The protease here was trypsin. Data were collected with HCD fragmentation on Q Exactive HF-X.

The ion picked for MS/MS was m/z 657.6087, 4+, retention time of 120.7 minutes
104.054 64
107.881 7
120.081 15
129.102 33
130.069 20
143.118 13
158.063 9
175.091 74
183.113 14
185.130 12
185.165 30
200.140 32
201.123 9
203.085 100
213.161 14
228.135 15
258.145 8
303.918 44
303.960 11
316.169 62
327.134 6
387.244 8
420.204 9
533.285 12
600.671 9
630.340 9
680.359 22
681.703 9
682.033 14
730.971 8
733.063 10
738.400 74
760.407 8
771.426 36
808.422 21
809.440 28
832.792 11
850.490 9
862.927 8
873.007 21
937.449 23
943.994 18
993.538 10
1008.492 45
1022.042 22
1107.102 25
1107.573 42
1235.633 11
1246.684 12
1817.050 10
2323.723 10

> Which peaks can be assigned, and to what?
420.204 is y3, 533.285 is y4, 680.359 is y5, 808.422 is y6, 937.449 is y7, 1008.492 is y8, 1107.573 is y9, 1235.633 is y10, 943.994 is y16++, 993.538 is y17++, 1022.042 is y18++, 681.703 is y18+++, 1107.102 is y20++, 738.400 is y20+++, 771.426 is y21+++, 832.792 is y23+++, 203.085 is b2, 316.169 is b3, 1246.684 is b13-H2O, 175.091 is a2, 185.130 is int. AL, 185.165 is int. LV-CO, 200.140 is int. QV-CO, 213.161 is int. LV, 228.135 is int. QV, 104.054 is M immonium, 120.081 is F immonium, 682.033 is y18+++ isotope

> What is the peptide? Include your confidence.
MALVGLGVSHSVLKQVAEQFLNMR (prob. 0.99)

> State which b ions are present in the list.
b2 and b3.

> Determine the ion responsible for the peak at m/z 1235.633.
That peak, m/z 1235.633, is y10: the last 10 residues (QVAEQFLNMR), charge 1+.

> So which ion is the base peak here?
It is b2 at m/z 203.085: the first 2 residues (MA), charge 1+.